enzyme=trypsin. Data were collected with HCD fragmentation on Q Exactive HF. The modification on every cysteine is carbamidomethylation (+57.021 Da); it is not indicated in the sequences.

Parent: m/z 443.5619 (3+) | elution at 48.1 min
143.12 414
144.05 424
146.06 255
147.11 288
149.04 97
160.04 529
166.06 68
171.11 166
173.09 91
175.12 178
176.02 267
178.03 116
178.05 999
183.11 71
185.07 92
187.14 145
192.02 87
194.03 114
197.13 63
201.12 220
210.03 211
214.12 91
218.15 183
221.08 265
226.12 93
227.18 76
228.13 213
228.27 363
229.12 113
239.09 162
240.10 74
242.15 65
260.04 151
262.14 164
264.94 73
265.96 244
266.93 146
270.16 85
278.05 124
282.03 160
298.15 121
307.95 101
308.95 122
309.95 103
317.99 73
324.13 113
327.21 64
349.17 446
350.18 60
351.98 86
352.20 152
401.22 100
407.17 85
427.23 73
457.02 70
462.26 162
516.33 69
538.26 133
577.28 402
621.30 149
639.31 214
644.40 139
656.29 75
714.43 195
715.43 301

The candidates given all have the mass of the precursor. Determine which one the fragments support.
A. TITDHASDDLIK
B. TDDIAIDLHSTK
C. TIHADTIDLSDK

C

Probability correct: 0.99
Fragment matches: {"147.11": "y1", "187.14": "a2", "197.13": "b2-H2O", "262.14": "y2", "324.13": "HAD internal", "349.17": "y3", "352.20": "b3", "462.26": "y4", "538.26": "b5", "577.28": "y5", "621.30": "b6-H2O", "639.31": "b6"}